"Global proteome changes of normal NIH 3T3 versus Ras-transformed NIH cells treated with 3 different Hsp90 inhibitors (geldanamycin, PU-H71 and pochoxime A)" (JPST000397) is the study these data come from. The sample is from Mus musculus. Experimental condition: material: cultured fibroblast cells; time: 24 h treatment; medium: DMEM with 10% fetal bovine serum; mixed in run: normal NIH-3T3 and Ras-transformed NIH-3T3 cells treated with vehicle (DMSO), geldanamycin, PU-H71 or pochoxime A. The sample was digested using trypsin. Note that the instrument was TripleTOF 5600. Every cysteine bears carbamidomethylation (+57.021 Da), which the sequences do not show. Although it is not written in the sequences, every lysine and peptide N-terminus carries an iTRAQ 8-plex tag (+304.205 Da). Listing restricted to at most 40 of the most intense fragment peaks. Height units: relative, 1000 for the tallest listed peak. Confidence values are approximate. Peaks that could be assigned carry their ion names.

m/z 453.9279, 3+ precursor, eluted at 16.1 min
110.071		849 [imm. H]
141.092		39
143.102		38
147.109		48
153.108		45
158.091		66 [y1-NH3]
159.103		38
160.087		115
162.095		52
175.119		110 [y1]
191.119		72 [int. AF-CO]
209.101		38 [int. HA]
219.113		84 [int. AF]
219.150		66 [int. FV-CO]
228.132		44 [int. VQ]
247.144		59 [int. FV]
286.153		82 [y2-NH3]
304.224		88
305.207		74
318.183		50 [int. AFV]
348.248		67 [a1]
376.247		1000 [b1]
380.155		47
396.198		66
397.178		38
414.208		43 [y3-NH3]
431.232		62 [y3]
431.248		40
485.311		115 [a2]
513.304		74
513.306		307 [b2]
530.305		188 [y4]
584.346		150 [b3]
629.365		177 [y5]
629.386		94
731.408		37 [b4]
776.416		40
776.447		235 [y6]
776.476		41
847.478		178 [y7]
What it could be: {"AHAFVVQQR": "almost certain"}
Elemental formula: C54[13C]7H98N19[15N]O15
Theoretical neutral mass: 1358.7726 Da
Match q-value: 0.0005
Protein's organism: Mus musculus
Observed mass: 1358.762 Da